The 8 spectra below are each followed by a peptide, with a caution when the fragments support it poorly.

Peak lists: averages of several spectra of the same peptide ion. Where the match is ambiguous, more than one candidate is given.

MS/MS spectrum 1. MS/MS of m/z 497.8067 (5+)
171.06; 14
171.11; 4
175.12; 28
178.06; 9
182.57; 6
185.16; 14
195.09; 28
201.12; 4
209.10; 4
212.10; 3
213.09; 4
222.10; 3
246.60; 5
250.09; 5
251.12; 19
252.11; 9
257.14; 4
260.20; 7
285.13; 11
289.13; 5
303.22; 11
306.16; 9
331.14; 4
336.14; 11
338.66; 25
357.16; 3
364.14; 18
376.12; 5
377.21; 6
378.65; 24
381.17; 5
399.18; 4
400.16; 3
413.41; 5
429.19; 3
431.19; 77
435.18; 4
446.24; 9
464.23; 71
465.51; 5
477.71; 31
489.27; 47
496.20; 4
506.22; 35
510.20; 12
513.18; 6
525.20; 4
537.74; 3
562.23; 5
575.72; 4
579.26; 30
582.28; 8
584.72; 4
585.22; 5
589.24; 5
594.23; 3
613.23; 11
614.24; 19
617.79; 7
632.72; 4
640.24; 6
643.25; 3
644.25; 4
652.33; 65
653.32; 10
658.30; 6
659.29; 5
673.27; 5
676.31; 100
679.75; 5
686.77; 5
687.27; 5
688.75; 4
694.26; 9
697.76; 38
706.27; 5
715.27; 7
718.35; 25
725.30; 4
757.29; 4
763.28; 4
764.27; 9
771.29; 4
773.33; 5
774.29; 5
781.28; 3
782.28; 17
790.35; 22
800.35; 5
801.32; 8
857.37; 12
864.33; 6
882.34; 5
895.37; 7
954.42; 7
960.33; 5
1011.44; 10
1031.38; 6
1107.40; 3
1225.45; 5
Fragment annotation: y1 +R 175.12, y2 +M 306.16, y4 +GT 464.23, y5 +D 579.26, y6 +P 676.31, y6^2+ 338.66, y7 +N 790.35, y9^2+ +FH 537.74, y12^2+ +MED 725.30, b3 +WGH 381.17, b13^2+ 706.27, y2-NH3 289.13, y5-NH3 562.23, y6-H2O 658.30, y6-NH3 659.29, y7-NH3 773.33, int. MED 376.12, int. FHN 399.18, int. DFH 400.16, int. HMED 513.18
Peptide: WGHAGSDSTHMEDFHNPDGTMR
Assignment confidence: 90%
Intensity explained: 29% | Protein's organism: Escherichia coli

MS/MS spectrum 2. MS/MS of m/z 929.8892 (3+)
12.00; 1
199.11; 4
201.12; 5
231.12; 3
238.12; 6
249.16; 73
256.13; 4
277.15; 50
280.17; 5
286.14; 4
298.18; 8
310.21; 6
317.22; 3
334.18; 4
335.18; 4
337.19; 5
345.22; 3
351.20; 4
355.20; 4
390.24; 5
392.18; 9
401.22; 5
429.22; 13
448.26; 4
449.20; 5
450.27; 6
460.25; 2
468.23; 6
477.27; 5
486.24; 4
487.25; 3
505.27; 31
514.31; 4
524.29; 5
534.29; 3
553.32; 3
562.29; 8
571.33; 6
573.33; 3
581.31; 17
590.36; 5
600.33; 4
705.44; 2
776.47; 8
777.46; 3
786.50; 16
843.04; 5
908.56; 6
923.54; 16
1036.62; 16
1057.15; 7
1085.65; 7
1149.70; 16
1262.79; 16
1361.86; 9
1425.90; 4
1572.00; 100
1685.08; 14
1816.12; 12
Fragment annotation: y3 +GMK 335.18, y4 +L 448.26, y7 +SKI 776.47, y8 +F 923.54, y9 +I 1036.62, y10 +I 1149.70, y11 +I 1262.79, y12 +V 1361.86, y14 +PI 1572.00, y14^2+ 786.50, y15 +L 1685.08, y15^2+ 843.04, y16 +M 1816.12, y16^2+ 908.56, y19^2+ +PTV 1057.15, y20^2+ +G 1085.65, b2 +YI 277.15, b3 +L 390.24, b4 +D 505.27, b4-H2O 487.25, a2 249.16, a4 477.27, int. PT 199.11, int. TV 201.12, int. VM 231.12, int. GPT-H2O 238.12, int. GPT 256.13, int. PTV-H2O 280.17, int. DLG 286.14, int. PTV 298.18, int. PIV 310.21, int. GPTV 355.20, int. PTVM 429.22, y7 M+1 777.46
Peptide: YILDLGPTVMLPIVIIIFSKILGMK
Assignment confidence: 99%
Intensity explained: 80% | Protein's organism: Escherichia coli

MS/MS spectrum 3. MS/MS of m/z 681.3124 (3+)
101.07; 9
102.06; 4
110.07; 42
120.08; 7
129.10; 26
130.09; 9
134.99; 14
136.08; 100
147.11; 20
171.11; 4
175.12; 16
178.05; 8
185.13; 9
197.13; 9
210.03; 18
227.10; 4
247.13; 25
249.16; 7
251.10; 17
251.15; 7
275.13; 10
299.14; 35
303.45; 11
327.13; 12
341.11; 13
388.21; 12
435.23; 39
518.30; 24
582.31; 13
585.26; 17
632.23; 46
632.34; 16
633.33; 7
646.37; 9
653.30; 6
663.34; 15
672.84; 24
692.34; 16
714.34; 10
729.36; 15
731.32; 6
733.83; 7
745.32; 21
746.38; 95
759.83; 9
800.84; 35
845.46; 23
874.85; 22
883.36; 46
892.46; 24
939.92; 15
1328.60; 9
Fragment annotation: y1 +R 175.12, y4 +LFM(ox) 582.31, y10 1328.60, b2 +YY 327.13, b5 +IHH 714.34, b9^2+ 585.26, y5-CH4SO 646.37, a2 299.14, int. IHH 388.21, immonium Q 101.07, immonium E 102.06, immonium H 110.07, immonium F 120.08, immonium Y 136.08
Peptide: YYIHHPENDYQLFM(ox)R
Assignment confidence: 90%
Intensity explained: 29%

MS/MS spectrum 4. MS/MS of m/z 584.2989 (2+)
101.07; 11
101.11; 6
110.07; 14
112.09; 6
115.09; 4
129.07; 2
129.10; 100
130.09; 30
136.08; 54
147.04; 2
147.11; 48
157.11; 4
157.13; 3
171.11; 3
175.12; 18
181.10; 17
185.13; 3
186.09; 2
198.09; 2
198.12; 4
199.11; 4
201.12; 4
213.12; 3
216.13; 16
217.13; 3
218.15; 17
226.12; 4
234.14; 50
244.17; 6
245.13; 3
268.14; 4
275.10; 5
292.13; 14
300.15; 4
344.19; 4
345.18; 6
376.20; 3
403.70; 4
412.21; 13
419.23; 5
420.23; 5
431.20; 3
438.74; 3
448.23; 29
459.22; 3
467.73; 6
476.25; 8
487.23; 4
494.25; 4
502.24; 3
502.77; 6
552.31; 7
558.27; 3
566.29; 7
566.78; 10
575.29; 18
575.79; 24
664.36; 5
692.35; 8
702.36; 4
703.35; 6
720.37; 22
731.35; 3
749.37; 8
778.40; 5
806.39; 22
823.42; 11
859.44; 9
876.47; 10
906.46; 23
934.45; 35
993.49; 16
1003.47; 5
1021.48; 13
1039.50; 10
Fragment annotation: y1 +K 147.11, y2 +S 234.14, y4 +GQ 419.23, y5 +G 476.25, y7 +PF 720.37, y8 +R 876.47, y8^2+ 438.74, y9^2+ +Q 502.77, b2 +YQ 292.13, b3 +R 448.23, b5 +PF 692.35, b6 +G 749.37, b7 +G 806.39, b7^2+ 403.70, b8 +Q 934.45, b8^2+ 467.73, b9 +S 1021.48, y1-H2O 129.10, y1-NH3 130.09, y2-H2O 216.13, y3-H2O 344.19, y3-NH3 345.18, y5-NH3 459.22, y7-H2O 702.36, y8-NH3 859.44, y9-NH3^2+ 494.25, b2-NH3 275.10, b3-NH3 431.20, b9-H2O 1003.47, b9-H2O^2+ 502.24, a3 420.23, a5 664.36, a7 778.40, a8 906.46, a9 993.49, precursor-H2O^2+ 575.29, precursor-NH3^2+ 575.79, int. GQ 186.09, int. PF-CO 217.13, int. PF 245.13, int. PFGGQ 487.23, immonium Q 101.07, immonium K 101.11, immonium R-NH3 112.09, immonium Y 136.08
Peptide: YQRPFGGQSK
Assignment confidence: 99%
Intensity explained: 77% | Protein's organism: Escherichia coli

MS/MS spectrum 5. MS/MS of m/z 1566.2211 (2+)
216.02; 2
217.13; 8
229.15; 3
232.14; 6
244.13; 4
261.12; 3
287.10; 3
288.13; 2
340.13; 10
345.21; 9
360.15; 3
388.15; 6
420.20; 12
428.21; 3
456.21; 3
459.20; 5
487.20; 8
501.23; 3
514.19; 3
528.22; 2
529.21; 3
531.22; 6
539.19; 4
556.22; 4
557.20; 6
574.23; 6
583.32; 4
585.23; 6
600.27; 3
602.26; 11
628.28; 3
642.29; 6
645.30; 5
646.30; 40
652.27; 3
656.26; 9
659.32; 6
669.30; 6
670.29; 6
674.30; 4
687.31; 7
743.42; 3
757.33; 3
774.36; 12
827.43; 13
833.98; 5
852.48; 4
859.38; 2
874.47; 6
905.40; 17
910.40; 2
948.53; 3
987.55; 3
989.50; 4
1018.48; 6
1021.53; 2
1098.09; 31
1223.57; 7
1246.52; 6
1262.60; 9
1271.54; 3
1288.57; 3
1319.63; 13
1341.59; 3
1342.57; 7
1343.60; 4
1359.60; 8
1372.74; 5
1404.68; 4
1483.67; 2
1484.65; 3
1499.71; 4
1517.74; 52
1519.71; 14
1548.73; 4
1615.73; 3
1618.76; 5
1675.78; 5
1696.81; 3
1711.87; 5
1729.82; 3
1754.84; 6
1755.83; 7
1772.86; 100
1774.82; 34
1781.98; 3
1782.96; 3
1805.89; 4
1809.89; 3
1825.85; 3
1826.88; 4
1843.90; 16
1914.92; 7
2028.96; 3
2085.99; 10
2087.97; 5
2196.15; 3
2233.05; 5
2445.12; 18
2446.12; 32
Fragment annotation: y2 +GR 232.14, y4 +GM 420.20, y6 +PE 646.30, y7 +Q 774.36, y8 +M 905.40, y9 +I 1018.48, y11 +PF 1262.60, y12 +G 1319.63, y14 +PT 1517.74, y15 +T 1618.76, y16 +G 1675.78, y17 +P 1772.86, y18 +A 1843.90, y19 +A 1914.92, y20 +N 2028.96, y21 +G 2085.99, y22 +F 2233.05, y24 +PD 2445.12, b2 +WT 288.13, b4 +GN 459.20, b5 +D 574.23, b6 +I 687.31, b12 1288.57, b13 +A 1359.60, y7-NH3 757.33, y14-H2O 1499.71, y17-H2O 1754.84, y17-NH3 1755.83, y18-H2O 1825.85, y18-NH3 1826.88, b5-H2O 556.22, b5-NH3 557.20, b6-H2O 669.30, b6-NH3 670.29, b12-NH3 1271.54, b13-H2O 1341.59, b13-NH3 1342.57, a6 659.32, int. GND 287.10, int. PDF 360.15, int. TGND 388.15, int. PDFGN 531.22, int. PDFGNA 602.26, y24 M+1 2446.12
Peptide: WTGNDIPDFGNAAPGTPTGPFIMQPEGMGR
Assignment confidence: 99%
Intensity explained: 62% | Protein's organism: Escherichia coli

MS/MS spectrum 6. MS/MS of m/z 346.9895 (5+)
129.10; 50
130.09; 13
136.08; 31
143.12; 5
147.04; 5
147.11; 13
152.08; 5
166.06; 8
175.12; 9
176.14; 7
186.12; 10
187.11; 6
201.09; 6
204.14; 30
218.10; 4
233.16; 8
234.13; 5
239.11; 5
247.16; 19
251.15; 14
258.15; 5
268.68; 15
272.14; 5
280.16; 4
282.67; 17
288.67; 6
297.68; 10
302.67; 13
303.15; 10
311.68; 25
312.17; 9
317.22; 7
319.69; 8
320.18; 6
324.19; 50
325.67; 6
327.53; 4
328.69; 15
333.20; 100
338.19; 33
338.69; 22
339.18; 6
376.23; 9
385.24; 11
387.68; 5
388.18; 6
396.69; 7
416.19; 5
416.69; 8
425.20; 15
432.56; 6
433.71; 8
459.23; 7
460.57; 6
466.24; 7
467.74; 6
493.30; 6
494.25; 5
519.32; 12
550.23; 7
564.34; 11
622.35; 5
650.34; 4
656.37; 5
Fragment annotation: y1 +K 147.11, y2 +G 204.14, y3 +I 317.22, y5 +TT 519.32, y6 +H 656.37, y6^2+ 328.69, y7^2+ +I 385.24, b2 +YR 320.18, b6^2+ 396.69, b7^2+ +G 425.20, y1-H2O 129.10, y1-NH3 130.09, y2-H2O 186.12, y2-NH3 187.11, y6-H2O^2+ 319.69, y7-H2O^2+ 376.23, b2-NH3 303.15, b2-NH3^2+ 152.08, b6-H2O^2+ 387.68, b6-NH3^2+ 388.18, b7-NH3^2+ 416.69, immonium Y 136.08
Peptide: YRNDKN(deam)GIIHTTIGK
Assignment confidence: 50%
Not ruled out: YRN(deam)DKNGIIHTTIGK (confidence 50%)
The site of the modification is ambiguous.
Protein's organism: Escherichia coli

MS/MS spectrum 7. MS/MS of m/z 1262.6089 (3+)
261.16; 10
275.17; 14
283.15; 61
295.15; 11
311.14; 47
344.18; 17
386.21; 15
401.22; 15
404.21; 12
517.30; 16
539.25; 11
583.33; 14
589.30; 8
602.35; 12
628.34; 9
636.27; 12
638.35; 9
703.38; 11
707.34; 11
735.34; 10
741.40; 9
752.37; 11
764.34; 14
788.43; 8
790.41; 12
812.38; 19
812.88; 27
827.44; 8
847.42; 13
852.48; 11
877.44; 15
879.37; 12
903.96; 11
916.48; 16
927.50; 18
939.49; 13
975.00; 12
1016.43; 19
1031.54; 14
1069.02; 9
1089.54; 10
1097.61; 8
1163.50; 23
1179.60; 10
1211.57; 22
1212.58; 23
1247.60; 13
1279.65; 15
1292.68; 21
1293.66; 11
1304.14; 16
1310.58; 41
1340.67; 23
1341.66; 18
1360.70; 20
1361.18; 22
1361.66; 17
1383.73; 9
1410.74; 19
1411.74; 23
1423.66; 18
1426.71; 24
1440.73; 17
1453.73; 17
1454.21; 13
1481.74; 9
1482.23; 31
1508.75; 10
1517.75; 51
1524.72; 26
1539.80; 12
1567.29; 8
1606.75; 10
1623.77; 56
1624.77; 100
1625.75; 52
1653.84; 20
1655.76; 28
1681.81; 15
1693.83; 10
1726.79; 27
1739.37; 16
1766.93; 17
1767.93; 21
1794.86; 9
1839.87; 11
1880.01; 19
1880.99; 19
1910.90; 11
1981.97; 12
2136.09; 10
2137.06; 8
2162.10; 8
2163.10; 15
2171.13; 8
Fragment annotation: y2 +QK 275.17, y3 +E 404.21, y4 +L 517.30, y5 +W 703.38, y6 +S 790.41, y7 +S 877.44, y10 +GN(deam)Y 1212.58, y11 +E 1341.66, y12^2+ +W 764.34, y13 +P 1624.77, y13^2+ 812.88, y15 +GI 1794.86, y18 +RGE 2137.06, y18^2+ 1069.02, y21^2+ +ELD 1247.60, y22^2+ +L 1304.14, y23^2+ +I 1360.70, y24^2+ +W 1453.73, y25^2+ +G 1482.23, y26^2+ +A 1517.75, y27^2+ +V 1567.29, y29^2+ +DN 1681.81, b2 +YF 311.14, b4 +LD 539.25, b6 +NV 752.37, b10 1179.60, b11 +L 1292.68, b19 2162.10, y3-H2O 386.21, y13-H2O 1606.75, y26-H2O^2+ 1508.75, b5-NH3 636.27, b6-NH3 735.34, a2 283.15, b11 M+1 1293.66, y24^2+ M+1 1454.21, y13 M+1 1625.75, b19 M+1 2163.10
Peptide: YFLDNVAGWILELDRGEGIPWEGN(deam)YSSWLEQK
Assignment confidence: 99%
Intensity explained: 46% | Protein's organism: Escherichia coli

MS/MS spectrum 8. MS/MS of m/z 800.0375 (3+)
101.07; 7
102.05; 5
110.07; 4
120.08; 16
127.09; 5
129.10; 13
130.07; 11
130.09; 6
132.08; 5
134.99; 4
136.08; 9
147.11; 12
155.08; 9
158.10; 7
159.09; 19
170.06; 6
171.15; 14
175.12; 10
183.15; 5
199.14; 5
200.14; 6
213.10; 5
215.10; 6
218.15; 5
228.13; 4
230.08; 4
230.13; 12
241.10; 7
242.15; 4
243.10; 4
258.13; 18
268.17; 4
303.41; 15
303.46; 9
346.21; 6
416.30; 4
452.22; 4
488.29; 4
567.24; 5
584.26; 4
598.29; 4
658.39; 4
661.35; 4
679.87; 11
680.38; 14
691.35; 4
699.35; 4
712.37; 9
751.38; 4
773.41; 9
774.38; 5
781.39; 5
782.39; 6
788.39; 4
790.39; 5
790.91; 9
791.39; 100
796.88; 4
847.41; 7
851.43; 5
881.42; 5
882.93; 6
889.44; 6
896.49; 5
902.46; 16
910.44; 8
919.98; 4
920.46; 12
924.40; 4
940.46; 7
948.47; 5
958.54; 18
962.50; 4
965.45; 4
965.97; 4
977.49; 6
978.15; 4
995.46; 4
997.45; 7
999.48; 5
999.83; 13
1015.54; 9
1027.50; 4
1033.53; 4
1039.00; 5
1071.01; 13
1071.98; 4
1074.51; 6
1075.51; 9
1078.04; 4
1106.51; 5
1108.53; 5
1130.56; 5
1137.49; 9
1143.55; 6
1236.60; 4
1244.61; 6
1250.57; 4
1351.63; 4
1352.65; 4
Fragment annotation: y1 +R 175.12, y4 +GQK 488.29, y9 1137.49, y10 +I 1250.57, y11 +T 1351.63, y13^2+ +LQ 796.88, y14^2+ +T 847.41, y15^2+ +A 882.93, y16^2+ +D 940.46, y17^2+ +N 997.45, y18^2+ +F 1071.01, y19^2+ +A 1106.51, b2 +WA 258.13, y1-NH3 158.10, y13-NH3^2+ 788.39, y18-CH4SO^2+ 1039.00, y19-CH4SO^2+ 1074.51, b10-H2O 1130.56, b11-NH3 1244.61, a2 230.13, immonium Q 101.07, immonium E 102.05, immonium F 120.08, immonium W 159.09, y11 M+1 1352.65
Peptide: WAFNDATLQTIEEM(ox)EDGQKR
Assignment confidence: 99%
Intensity explained: 25%

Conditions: The sample originates from Escherichia coli. Frag. method: HCD.